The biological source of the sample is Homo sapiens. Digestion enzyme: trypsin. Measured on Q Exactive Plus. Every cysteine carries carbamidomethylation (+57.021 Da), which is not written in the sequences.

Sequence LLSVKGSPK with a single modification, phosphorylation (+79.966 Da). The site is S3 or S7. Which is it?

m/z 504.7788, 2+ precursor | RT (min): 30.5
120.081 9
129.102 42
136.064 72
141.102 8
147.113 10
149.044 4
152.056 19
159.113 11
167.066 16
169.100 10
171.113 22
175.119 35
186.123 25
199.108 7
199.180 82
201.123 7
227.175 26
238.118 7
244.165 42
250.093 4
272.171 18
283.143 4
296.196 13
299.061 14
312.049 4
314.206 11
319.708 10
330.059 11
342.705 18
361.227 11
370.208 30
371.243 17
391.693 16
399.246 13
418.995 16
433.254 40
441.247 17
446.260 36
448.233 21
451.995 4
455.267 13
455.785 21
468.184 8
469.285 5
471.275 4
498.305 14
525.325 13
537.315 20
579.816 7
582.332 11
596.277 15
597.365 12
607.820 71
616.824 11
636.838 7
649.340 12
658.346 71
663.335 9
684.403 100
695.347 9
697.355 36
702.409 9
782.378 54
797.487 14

What is seen for b3 at 314.206, y5 at 596.277 and y6 at 695.347 fits S7 and does not fit S3. The modified site is S7, giving LLSVKGS(+79.97)PK.

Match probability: 0.99
Peak annotations: y1-H2O (129.10), y1 (147.11), a2 (199.18), b2 (227.18), y2 (244.17), b3-H2O (296.20), b3 (314.21), y7-H3PO4²⁺ (342.71), y4-H3PO4 (370.21), y7²⁺ (391.69), y8-H3PO4²⁺ (399.25), y8²⁺ (448.23), prec-H3PO4²⁺ (455.79), y4 (468.18), y5-H3PO4 (498.31), y5 (596.28), y6-H3PO4 (597.37), y7-H3PO4 (684.40), y6 (695.35), y7 (782.38), y8-H3PO4 (797.49)